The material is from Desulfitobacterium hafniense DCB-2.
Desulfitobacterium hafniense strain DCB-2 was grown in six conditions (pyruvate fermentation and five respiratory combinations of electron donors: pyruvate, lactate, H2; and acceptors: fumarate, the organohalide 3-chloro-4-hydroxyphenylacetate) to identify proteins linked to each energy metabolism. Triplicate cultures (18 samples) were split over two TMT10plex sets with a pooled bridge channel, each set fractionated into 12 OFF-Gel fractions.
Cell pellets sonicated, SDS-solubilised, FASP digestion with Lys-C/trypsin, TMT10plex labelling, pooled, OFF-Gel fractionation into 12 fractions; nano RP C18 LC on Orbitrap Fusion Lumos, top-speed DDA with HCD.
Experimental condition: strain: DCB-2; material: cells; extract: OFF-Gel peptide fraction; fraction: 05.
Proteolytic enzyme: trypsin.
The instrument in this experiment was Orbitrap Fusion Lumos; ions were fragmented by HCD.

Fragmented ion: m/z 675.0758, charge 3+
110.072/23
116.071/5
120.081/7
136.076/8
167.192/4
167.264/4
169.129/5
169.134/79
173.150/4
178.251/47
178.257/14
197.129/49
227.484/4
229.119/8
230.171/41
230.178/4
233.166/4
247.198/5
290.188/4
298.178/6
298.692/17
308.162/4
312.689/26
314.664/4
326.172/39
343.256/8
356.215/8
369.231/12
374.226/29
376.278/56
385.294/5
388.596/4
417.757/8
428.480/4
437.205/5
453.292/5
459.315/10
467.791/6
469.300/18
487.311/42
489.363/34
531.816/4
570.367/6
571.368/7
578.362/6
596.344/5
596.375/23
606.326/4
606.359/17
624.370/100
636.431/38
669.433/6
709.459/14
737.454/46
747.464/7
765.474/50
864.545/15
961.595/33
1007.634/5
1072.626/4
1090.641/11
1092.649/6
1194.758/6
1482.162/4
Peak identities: none made
Peptide call: no peptide assigned
Observed mass: 2022.206 Da